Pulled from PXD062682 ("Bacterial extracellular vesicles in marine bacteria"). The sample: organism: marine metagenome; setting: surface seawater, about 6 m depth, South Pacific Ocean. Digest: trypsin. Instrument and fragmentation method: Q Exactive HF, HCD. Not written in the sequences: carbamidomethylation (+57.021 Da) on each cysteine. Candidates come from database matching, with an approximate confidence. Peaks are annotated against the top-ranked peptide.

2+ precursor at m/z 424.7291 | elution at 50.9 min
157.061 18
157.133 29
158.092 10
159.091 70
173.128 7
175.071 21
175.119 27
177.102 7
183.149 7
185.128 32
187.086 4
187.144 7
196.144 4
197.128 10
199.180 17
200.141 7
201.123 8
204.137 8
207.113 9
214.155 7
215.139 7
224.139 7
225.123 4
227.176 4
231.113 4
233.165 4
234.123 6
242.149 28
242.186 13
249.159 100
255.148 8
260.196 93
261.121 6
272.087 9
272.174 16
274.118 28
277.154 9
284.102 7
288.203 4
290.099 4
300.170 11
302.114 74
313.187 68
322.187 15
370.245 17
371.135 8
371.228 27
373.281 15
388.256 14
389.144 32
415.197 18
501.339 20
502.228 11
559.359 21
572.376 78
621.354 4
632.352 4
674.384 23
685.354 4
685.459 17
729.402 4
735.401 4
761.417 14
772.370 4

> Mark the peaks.
260.196 [y2 +LK] | 373.281 [y3 +I] | 559.359 [y4 +W] | 674.384 [y5 +D] | 761.417 [y6 +S] | 175.071 [b2 +SS] | 290.099 [b3 +D] | 242.186 [y2-H2O] | 157.061 [b2-H2O] | 272.087 [b3-H2O] | 371.135 [SDW-H2O internal] | 389.144 [SDW internal] | 415.197 [DWI internal] | 502.228 [SDWI internal] | 159.091 [W immonium]

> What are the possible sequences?
SSDWILK
Assignment confidence: very strong

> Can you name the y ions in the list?
y2, y3, y4, y5 and y6.

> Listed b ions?
b2 and b3.